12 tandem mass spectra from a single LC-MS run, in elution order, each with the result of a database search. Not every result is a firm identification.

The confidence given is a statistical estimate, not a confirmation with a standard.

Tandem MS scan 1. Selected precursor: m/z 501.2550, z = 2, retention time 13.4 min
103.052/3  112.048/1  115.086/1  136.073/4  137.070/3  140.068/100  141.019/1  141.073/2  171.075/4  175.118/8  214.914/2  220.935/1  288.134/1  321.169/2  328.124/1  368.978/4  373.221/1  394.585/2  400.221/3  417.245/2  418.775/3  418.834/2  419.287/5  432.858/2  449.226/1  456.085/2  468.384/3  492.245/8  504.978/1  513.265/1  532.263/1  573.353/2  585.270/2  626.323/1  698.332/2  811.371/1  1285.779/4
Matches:
1) RTPDDLER 90%
Formula: C40H68N14O16
Matched intensity: 12%
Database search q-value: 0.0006
Protein's organism: Haloferax mediterranei
Assigned peaks: 175.12 y1+, 400.22 y3-NH3+, 417.25 y3+, 492.25 p-H2O++, 532.26 y4+, 585.27 b5+

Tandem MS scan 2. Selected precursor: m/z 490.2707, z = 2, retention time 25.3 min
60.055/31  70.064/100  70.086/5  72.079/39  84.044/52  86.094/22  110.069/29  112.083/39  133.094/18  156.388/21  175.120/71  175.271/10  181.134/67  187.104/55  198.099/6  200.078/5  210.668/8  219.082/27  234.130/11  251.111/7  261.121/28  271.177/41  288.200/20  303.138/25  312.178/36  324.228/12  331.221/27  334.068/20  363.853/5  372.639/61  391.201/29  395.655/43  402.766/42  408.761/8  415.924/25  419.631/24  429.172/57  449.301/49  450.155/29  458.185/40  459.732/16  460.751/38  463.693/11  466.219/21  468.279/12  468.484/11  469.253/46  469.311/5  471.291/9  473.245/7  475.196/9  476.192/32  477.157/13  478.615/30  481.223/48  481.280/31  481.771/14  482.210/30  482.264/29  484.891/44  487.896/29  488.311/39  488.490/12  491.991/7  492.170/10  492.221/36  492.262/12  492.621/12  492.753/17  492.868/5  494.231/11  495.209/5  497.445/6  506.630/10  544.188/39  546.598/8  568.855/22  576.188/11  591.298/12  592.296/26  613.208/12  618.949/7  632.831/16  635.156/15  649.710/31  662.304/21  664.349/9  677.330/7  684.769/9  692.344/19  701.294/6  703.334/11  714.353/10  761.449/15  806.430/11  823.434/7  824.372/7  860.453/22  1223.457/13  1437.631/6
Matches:
1) RYGDVTIR 90%
Formula: C42H70N14O13
Matched intensity: 14%
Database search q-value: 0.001
Protein's organism: Haloferax mediterranei
Assigned peaks: 72.08 Imm-V, 86.09 Imm-L/I, 175.12 y1+, 271.18 y2-NH3+, 288.20 y2+, 471.29 y4-NH3+, 475.20 b4-NH3+, 488.31 y4+, 492.22 b4+, 591.30 b5+, 692.34 b6+, 823.43 y7+

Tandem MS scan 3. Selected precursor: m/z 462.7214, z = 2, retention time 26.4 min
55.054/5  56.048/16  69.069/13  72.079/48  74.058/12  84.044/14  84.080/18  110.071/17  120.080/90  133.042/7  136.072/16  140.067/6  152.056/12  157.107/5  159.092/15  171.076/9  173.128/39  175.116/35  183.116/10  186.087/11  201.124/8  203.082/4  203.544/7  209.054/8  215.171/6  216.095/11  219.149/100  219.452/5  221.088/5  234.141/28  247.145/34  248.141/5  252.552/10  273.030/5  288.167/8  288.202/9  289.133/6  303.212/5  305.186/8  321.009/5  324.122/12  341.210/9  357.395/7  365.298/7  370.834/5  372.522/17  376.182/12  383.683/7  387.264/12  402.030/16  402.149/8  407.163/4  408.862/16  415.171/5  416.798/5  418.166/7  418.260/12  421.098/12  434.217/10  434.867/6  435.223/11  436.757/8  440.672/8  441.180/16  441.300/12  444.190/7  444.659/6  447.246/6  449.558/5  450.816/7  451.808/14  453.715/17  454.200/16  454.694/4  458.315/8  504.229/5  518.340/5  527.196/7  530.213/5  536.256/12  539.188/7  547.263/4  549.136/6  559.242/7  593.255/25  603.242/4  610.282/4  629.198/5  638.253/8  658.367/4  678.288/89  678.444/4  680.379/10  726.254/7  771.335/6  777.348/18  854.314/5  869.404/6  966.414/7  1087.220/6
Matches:
1) FVEDC(cam)VR 90%
Formula: C39H61N11O13S
Matched intensity: 39%
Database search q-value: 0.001
Protein's organism: Haloferax mediterranei
Assigned peaks: 72.08 Imm-V, 84.04 Imm-E-H2O, 120.08 Imm-F, 133.04 Imm-C(cam), 157.11 y1-H2O+, 175.12 y1+, 219.15 a2+, 247.15 b2+, 376.18 b3+, 434.22 y3+, 453.72 p-H2O++, 454.20 p-NH3++, 678.29 y5+, 777.35 y6+

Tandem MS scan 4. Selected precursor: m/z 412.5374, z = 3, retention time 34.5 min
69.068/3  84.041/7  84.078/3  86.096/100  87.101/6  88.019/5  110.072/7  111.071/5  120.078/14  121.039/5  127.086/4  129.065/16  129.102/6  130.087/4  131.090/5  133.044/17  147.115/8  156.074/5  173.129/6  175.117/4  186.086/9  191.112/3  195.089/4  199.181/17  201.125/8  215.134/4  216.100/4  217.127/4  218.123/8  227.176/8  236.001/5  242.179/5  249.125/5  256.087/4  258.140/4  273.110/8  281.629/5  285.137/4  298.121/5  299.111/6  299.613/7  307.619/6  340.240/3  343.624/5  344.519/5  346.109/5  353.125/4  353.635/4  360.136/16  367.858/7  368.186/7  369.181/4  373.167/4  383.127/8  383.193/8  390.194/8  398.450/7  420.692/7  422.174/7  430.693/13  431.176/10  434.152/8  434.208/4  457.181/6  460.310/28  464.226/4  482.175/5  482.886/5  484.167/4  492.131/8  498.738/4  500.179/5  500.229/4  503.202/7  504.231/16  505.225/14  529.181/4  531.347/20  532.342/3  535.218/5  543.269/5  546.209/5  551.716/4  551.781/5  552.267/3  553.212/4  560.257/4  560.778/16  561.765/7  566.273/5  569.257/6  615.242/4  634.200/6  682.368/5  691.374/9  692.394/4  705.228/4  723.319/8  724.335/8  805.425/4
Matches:
1) AGAC(cam)ANC(cam)ASILK 99%
Formula: C49H86N16O17S2
Matched intensity: 32%
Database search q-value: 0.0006
Protein's organism: Haloferax mediterranei
Assigned peaks: 86.10 Imm-L/I, 87.10 Imm-L/I iso1, 129.07 b2+, 129.10 y1-H2O+, 130.09 y1-NH3+, 133.04 Imm-C(cam), 147.12 y1+, 360.14 b4+, 431.18 b5+, 460.31 y4+, 531.35 y5+, 691.37 y6+, 805.43 y7+

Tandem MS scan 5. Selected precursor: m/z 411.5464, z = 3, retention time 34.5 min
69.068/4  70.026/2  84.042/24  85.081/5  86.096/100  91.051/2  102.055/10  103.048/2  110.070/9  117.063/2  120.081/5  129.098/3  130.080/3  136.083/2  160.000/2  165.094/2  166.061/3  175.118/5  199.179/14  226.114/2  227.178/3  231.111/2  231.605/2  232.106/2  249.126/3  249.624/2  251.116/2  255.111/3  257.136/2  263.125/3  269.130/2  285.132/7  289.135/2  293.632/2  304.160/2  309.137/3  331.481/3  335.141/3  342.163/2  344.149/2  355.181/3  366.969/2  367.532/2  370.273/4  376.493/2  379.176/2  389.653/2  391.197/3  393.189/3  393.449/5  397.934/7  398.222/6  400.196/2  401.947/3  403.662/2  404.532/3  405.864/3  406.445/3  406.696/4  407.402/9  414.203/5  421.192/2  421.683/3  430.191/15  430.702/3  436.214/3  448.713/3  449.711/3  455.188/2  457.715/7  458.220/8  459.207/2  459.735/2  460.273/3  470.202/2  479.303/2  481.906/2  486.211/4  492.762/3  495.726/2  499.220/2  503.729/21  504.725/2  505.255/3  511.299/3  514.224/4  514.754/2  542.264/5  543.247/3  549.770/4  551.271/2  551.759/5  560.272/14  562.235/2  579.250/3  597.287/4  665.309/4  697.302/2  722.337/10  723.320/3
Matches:
1) ILFHGNSGTMR 99%
Formula: C53H85N17O15S
Matched intensity: 47%
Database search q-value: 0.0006
Assigned peaks: 86.10 Imm-L/I, 110.07 Imm-H, 120.08 Imm-F, 175.12 y1+, 199.18 a2+, 227.18 b2+, 285.13 internal-FH, 289.14 y2-NH3+, 398.22 internal-LFH, 405.86 p-NH3+++, 421.19 y8-H2O++, 421.68 y8-NH3++, 430.19 y8++, 503.73 y9++, 511.30 b4+, 551.27 y5+, 551.76 y10-NH3++, 560.27 y10++, 665.31 y6+, 722.34 y7+

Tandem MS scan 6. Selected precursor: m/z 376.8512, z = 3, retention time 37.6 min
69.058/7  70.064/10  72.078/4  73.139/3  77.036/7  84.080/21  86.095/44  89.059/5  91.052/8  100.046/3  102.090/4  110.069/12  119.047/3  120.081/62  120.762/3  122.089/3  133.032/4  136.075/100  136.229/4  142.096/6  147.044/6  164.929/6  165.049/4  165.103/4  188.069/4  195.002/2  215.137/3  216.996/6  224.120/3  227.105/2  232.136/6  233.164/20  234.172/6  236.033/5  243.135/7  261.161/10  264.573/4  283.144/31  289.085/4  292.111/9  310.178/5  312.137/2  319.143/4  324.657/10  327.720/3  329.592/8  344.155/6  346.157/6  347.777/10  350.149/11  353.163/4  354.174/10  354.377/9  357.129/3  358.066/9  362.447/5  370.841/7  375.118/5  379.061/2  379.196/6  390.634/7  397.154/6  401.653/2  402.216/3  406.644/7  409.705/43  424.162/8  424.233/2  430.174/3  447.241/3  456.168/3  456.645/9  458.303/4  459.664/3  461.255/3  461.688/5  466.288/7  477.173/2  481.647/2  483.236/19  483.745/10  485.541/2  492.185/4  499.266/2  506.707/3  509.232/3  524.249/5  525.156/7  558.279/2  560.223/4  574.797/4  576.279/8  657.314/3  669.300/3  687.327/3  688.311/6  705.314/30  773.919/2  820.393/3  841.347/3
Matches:
1) YFIEEHYK 98%
Formula: C55H73N11O15
Matched intensity: 54%
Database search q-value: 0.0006
Protein's organism: Haloferax mediterranei
Assigned peaks: 84.08 Imm-K-NH3, 86.10 Imm-L/I, 110.07 Imm-H, 120.08 Imm-F, 136.08 Imm-Y, 215.14 internal-IE-CO, 224.12 y3++, 233.16 internal-FI-CO, 243.14 internal-IE, 261.16 internal-FI, 283.14 a2+, 310.18 y2+, 344.16 y5-H2O++, 353.16 y5++, 370.84 p-H2O+++, 409.71 y6++, 430.17 internal-EHY, 447.24 y3+, 483.24 y7++, 509.23 internal-IEEH, 576.28 y4+, 705.31 y5+

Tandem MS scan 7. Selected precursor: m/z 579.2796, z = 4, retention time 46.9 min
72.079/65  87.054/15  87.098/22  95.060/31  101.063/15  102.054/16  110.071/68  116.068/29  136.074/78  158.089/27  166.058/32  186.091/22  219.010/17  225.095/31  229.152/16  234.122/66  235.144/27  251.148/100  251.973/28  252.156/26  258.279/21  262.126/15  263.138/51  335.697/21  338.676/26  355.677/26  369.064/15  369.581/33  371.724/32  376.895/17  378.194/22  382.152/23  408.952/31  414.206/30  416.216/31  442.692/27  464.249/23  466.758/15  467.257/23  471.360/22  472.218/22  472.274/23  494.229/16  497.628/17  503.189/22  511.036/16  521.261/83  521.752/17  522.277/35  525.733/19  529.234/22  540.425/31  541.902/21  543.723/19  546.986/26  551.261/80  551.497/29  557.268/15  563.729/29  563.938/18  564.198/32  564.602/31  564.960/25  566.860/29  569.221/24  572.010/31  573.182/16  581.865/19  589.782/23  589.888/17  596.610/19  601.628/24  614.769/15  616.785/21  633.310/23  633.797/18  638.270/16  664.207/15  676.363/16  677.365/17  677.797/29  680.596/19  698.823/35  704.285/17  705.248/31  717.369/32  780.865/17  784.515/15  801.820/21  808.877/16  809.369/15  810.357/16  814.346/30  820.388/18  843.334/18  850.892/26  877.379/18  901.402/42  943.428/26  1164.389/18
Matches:
1) LHYVNAGYMSHPMHIHNHR 99%
Formula: C102H148N34O25S2
Matched intensity: 23%
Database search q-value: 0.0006
Protein's organism: Haloferax mediterranei
Assigned peaks: 72.08 Imm-V, 87.05 Imm-N, 110.07 Imm-H, 136.07 Imm-Y, 251.15 b2+, 378.19 b7++, 414.21 b3+, 521.26 y8++, 589.78 y9++, 633.31 y10++, 676.36 y5+, 698.82 y11++, 808.88 y13++, 901.40 y15++

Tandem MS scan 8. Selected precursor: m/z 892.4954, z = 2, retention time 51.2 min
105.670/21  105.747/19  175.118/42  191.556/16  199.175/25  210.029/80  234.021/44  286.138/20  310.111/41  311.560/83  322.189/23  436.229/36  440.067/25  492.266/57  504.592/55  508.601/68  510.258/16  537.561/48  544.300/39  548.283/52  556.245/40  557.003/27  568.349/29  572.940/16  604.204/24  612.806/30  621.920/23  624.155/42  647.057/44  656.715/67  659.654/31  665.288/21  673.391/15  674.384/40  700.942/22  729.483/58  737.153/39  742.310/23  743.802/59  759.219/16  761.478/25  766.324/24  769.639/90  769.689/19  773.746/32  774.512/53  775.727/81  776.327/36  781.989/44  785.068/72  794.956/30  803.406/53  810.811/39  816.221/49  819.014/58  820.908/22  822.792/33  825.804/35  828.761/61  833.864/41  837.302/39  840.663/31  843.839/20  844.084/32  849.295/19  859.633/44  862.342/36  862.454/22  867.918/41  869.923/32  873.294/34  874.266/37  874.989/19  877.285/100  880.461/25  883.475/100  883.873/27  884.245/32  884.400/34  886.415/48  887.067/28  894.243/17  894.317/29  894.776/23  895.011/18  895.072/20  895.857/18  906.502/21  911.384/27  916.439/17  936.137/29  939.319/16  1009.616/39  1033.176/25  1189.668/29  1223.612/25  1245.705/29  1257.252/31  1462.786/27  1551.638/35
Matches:
1) LSHTAVLTVGTRPEFR 90%
Formula: C79H130N24O23
Matched intensity: 10%
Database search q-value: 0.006
Protein's organism: Haloferax mediterranei
Assigned peaks: 175.12 y1+, 322.19 y2+, 492.27 b5-H2O+, 510.26 b5+, 548.28 y4+, 673.39 y12++, 862.45 y7+, 883.48 p-H2O++, 1462.79 b14+

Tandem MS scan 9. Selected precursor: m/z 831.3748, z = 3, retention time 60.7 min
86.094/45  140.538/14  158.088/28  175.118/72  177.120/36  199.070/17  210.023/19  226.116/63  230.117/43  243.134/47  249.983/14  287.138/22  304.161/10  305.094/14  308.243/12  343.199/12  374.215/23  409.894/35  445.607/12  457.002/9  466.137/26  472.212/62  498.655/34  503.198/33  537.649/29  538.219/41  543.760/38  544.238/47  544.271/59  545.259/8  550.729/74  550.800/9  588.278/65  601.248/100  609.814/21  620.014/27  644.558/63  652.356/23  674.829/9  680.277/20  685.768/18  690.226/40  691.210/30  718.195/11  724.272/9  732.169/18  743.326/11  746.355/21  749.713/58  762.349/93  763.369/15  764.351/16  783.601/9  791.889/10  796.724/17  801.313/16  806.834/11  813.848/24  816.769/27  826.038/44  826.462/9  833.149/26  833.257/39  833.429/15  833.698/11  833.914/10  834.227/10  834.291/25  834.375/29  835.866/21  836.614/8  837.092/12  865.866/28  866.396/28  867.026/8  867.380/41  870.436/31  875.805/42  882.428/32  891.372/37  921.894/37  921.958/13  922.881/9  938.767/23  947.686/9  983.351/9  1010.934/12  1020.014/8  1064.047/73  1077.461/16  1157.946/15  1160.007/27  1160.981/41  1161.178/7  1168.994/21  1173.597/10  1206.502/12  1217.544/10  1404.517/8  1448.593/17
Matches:
1) READEIRSEAEEEADELESER 90%
Formula: C98H158N30O46
Matched intensity: 24%
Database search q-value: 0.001
Protein's organism: Haloferax mediterranei
Assigned peaks: 86.09 Imm-L/I, 175.12 y1+, 287.14 y2-NH3+, 304.16 y2+, 472.21 b4+, 503.20 y4-NH3+, 543.76 b9++, 601.25 b5+, 762.35 y6+, 865.87 b15++, 870.44 b7+, 921.89 b16-NH3++, 1010.93 y17++, 1077.46 y9+, 1160.01 y20-NH3++, 1206.50 y10+

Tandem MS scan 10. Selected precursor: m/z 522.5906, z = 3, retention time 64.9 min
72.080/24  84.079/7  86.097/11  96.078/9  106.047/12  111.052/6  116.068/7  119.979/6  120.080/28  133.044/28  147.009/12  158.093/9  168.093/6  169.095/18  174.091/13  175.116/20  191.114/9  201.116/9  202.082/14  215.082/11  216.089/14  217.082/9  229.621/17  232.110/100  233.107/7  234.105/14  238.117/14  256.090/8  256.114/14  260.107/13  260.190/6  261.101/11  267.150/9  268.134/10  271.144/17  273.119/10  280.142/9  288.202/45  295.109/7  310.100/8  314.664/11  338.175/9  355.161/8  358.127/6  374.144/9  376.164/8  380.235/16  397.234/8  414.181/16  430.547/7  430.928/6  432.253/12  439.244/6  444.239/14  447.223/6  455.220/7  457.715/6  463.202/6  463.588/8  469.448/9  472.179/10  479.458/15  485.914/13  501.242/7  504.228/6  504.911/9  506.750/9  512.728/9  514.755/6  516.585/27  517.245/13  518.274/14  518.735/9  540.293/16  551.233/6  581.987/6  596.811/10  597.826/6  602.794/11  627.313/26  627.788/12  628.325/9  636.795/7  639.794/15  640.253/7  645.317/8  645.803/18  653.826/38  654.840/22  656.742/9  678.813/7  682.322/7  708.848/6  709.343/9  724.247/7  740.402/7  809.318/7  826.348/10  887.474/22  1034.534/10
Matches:
1) C(cam)VNSAFFLSHDIR 99%
Formula: C69H104N20O20S
Matched intensity: 41%
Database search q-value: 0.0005
Protein's organism: Haloferax mediterranei
Assigned peaks: 72.08 Imm-V, 86.10 Imm-L/I, 120.08 Imm-F, 133.04 a1+, 158.09 y1-NH3+, 175.12 y1+, 232.11 a2+, 260.11 b2+, 273.12 internal-NSA, 288.20 y2+, 374.14 b3+, 444.24 y7++, 516.59 p-H2O+++, 540.29 y4+, 596.81 y10++, 627.31 y5+, 639.79 b11++, 645.32 y11-NH3++, 653.83 y11++, 740.40 y6+, 809.32 b7-NH3+, 826.35 b7+, 887.47 y7+, 1034.53 y8+

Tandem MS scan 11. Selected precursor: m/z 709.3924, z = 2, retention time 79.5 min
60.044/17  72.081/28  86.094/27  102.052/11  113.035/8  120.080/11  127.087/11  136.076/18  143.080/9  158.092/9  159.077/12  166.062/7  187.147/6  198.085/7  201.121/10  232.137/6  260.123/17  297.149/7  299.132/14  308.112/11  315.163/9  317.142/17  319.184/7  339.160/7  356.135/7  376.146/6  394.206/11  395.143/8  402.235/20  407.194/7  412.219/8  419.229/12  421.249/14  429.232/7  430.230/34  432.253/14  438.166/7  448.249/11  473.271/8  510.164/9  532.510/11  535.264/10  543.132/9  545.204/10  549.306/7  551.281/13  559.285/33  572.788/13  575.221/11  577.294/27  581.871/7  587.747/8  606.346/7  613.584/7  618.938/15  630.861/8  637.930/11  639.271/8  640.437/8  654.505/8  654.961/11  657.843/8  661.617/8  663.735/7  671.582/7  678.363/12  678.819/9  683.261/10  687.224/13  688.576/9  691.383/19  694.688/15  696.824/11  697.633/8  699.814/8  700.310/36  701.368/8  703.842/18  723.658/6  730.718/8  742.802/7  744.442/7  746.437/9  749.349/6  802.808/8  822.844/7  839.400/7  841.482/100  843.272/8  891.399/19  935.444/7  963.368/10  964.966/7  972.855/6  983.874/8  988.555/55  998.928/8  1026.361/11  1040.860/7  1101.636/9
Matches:
1) TGTGIFPQAILGSR 99%
Formula: C63H104N18O19
Matched intensity: 37%
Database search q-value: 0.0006
Protein's organism: Haloferax mediterranei
Assigned peaks: 60.04 Imm-S, 86.09 Imm-L/I, 120.08 Imm-F, 158.09 y1-NH3+, 159.08 b2+, 260.12 b3+, 299.13 b4-H2O+, 317.14 b4+, 402.24 a5+, 412.22 b5-H2O+, 419.23 internal-TGIF, 421.25 y8++, 430.23 b5+, 432.25 y4+, 559.29 b6-H2O+, 577.29 b6+, 744.44 y7+, 841.48 y8+, 988.56 y9+, 1101.64 y10+

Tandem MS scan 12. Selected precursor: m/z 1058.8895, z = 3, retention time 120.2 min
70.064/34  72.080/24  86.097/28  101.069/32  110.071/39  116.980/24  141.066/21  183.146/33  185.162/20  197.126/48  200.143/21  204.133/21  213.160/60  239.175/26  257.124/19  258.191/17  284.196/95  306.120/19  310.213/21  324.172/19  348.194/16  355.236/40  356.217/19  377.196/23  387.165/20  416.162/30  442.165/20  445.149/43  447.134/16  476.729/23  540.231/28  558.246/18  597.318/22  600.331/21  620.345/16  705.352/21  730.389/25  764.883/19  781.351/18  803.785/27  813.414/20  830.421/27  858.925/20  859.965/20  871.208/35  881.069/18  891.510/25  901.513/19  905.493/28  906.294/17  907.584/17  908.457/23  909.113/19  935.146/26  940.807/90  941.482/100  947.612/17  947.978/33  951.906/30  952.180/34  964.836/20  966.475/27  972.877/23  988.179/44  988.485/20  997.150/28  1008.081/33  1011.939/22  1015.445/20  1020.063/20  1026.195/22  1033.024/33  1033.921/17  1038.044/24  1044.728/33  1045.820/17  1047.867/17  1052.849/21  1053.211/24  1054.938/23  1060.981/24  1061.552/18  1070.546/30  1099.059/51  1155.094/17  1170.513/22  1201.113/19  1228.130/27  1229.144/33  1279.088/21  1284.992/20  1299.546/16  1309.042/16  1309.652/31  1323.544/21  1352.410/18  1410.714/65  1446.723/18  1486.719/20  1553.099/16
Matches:
1) VLAAPDGEILGTHAIGYEASALLHEAVVAMR 60%
2) none of these 40%
Assigned peaks: 70.06 Imm-P, 72.08 Imm-V, 86.10 Imm-L/I, 110.07 Imm-H, 185.16 a2+, 213.16 b2+, 284.20 b3+, 355.24 b4+, 377.20 y3+, 830.42 y15++, 858.93 y16++, 1053.21 p-NH3+++, 1061.55 y20-NH3++, 1155.09 y22++, 1410.71 y27++

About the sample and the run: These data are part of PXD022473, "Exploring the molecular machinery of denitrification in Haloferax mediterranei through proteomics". Material from Haloferax mediterranei ATCC 33500 was analysed. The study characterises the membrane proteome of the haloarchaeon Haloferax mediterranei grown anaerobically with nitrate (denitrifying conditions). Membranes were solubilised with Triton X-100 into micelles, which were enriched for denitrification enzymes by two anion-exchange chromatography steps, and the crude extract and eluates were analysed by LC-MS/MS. Proteolysis: trypsin. Fragmentation was carried out by CID.